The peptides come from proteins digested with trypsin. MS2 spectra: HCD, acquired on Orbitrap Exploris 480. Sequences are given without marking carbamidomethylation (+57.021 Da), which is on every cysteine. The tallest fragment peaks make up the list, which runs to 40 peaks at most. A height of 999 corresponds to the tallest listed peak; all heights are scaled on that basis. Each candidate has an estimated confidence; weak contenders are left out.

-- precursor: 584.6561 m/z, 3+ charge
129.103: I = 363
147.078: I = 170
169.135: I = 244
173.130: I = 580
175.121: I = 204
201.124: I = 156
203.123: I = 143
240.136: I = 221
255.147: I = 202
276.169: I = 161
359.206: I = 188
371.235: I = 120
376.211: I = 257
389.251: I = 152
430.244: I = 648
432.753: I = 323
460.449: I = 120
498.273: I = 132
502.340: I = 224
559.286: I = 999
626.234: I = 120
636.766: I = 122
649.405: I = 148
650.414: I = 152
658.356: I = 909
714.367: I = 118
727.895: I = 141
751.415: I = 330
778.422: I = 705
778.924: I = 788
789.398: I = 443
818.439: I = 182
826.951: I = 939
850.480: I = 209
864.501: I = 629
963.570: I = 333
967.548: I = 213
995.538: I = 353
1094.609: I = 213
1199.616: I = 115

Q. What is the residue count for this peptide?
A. 16 residues in total.

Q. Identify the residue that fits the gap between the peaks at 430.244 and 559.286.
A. Measured gap 129.042 versus residue mass 129.043: a match to glutamate (E).

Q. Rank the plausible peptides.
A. VPTVRPAELMVEASPR
Probability: 99%

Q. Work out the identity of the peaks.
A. [(175.121, "y1+ +R"), (359.206, "y3+ +SP"), (430.244, "y4+ +A"), (559.286, "y5+ +E"), (658.356, "y6+ +V"), (789.398, "y7+ +M"), (1199.616, "y11+"), (727.895, "y13++ +VR"), (778.422, "y14++ +T"), (826.951, "y15++ +P"), (850.480, "b8+"), (963.570, "b9+ +L"), (1094.609, "b10+ +M"), (255.147, "y2-NH3+"), (818.439, "y15-NH3++"), (169.135, "a2+"), (173.130, "int TV-CO"), (201.124, "int TV"), (778.924, "y14++ M+1")]

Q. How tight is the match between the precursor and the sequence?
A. The calculated m/z comes out at 584.6539, for an error of +3.7 ppm.

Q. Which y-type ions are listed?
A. y1, y3, y4, y5, y6, y7, y11, y13, y14 and y15.

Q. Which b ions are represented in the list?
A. b8, b9 and b10.

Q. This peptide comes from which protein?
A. Serine/threonine-protein phosphatase 2A 55 kDa regulatory subunit B (LOC113495361, A0A7E5VND8), residues 198 to 213.